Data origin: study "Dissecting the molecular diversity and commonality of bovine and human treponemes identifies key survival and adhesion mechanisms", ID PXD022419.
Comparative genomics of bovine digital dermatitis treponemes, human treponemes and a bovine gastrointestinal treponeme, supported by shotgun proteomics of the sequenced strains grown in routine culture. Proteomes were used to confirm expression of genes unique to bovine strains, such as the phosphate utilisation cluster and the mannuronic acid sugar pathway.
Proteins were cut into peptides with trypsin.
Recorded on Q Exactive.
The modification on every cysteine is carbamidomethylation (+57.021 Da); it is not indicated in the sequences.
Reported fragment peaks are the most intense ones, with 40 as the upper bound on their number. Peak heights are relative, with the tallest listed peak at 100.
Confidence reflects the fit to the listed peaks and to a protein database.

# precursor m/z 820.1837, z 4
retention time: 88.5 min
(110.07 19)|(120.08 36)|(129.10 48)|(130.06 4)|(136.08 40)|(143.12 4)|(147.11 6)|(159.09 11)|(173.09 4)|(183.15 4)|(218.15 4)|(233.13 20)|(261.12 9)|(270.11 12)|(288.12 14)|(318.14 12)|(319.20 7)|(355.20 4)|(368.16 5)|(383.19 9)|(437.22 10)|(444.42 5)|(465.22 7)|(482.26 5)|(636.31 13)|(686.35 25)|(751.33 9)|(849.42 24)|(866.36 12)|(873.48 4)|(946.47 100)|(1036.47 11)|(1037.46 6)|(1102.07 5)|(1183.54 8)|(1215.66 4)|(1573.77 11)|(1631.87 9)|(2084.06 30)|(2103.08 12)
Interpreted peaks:
y1	147.11
y2	218.15
y3	319.20
y4	482.26
y6	686.35
y7	849.42
y8	946.47
b3	288.12
y1-H2O	129.10
b3-H2O	270.11
b4-H2O	383.19
b20-NH3	2103.08
a2	173.09
internal PY-CO	233.13
internal PY	261.12
internal PYG	318.14
internal YGF	368.16
internal PYGF	465.22
immonium H	110.07
immonium F	120.08
immonium Y	136.08
Suggested sequence: EASLKPIQEIAAELHIDSSSVIPYGFYTAK, 90%
Precursor mass error: +4.2 ppm
Explained intensity: 72%
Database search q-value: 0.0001
Source protein: Formate--tetrahydrofolate ligase (fhs, A0AA87TF99)
Protein positions: 10-39
Precursor neutral mass: 3276.706 Da
Residues whose order the peaks leave open: E1-S3, L4-I22, G25-F26